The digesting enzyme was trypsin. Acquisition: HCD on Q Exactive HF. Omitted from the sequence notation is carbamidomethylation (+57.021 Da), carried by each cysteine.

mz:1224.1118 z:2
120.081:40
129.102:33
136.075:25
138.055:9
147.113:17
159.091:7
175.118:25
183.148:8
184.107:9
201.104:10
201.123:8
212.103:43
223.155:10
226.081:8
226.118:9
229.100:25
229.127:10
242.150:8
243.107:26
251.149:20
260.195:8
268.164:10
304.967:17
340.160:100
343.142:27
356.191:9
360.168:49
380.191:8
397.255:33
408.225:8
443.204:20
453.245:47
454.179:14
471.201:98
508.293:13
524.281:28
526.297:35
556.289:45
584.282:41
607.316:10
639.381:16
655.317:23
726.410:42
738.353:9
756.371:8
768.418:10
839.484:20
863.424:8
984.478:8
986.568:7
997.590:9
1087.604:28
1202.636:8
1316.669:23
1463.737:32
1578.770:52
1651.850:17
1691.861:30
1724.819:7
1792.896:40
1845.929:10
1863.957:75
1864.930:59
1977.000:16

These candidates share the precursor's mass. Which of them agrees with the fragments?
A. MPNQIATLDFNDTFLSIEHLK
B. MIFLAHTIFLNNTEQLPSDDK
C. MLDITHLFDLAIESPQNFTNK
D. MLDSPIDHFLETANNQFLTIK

Pick A, MPNQIATLDFNDTFLSIEHLK.

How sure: firm, 99%
Peaks accounted for: 120.081: F immonium, 129.102: y1-18, 147.113: y1, 184.107: int. PN-28, 201.104: a2, 201.123: int. LS, 212.103: int. PN, 223.155: int. HL-28, 229.100: b2, 242.150: int. QI, 243.107: int. NQ, 251.149: int. HL, 260.195: y2, 340.160: int. PNQ, 343.142: b3, 356.191: int. NQI, 380.191: int. IEH, 397.255: y3, 443.204: a4, 453.245: int. PNQI, 454.179: b4-17, 471.201: b4, 508.293: y4-18, 524.281: int. PNQIA, 526.297: y4, 556.289: a5, 584.282: b5, 639.381: y5, 655.317: b6, 726.410: y6, 738.353: b7-18, 756.371: b7, 839.484: y7, 984.478: b9, 986.568: y8, 1087.604: y9, 1202.636: y10, 1316.669: y11, 1463.737: y12, 1578.770: y13, 1691.861: y14, 1792.896: y15, 1845.929: y16-18, 1863.957: y16, 1977.000: y17